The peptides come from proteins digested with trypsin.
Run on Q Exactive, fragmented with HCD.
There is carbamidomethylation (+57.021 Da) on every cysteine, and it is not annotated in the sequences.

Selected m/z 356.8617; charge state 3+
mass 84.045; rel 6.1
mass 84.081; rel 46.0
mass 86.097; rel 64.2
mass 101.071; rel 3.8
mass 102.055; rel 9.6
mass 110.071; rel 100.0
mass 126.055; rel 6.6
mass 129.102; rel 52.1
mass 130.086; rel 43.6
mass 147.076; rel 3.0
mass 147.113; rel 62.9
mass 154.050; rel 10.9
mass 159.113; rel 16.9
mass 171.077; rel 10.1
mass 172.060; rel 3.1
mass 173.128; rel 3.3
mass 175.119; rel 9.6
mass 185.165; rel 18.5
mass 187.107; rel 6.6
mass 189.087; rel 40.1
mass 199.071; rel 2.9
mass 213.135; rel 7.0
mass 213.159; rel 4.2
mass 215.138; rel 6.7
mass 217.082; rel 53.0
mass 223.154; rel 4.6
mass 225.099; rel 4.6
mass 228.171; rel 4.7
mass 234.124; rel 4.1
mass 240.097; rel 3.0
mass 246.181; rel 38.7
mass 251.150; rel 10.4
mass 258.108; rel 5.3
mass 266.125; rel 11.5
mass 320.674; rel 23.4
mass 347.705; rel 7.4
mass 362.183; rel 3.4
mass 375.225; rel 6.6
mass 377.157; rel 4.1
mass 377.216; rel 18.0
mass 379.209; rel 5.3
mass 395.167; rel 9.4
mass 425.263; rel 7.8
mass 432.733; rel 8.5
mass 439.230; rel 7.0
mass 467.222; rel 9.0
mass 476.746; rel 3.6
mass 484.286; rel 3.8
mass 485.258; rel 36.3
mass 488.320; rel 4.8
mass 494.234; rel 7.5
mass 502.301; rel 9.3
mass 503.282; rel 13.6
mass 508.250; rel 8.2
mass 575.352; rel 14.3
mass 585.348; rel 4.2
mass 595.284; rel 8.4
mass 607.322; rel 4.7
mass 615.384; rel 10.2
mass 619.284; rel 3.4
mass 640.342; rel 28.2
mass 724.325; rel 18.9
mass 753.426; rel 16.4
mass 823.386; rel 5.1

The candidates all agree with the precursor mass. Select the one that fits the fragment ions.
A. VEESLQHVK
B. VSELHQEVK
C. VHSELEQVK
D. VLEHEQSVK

Answer: B (VSELHQEVK).

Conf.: 99%
Identified fragments: y1 +K 147.113 | y2 +V 246.181 | y3 +E 375.225 | y4 +Q 503.282 | y5 +H 640.342 | y5++ 320.674 | y6 +L 753.426 | y6++ 377.216 | y8++ +SE 485.258 | b2 +VS 187.107 | b7 823.386 | y1-H2O 129.102 | y1-NH3 130.086 | y2-H2O 228.171 | y7-H2O++ 432.733 | a2 159.113 | internal SE-CO 189.087 | internal SE-H2O 199.071 | internal SE 217.082 | internal LH-CO 223.154 | internal QE-H2O 240.097 | internal LH 251.150 | internal QE 258.108 | internal HQ 266.125 | internal HQE-H2O 377.157 | internal LHQ 379.209 | internal HQE 395.167 | internal SELH 467.222 | internal HQEV 494.234 | internal ELHQ 508.250 | imm(E-H2O) 84.045 | imm(K-NH3) 84.081 | imm(L/I) 86.097 | imm(Q) 101.071 | imm(E) 102.055 | imm(H) 110.071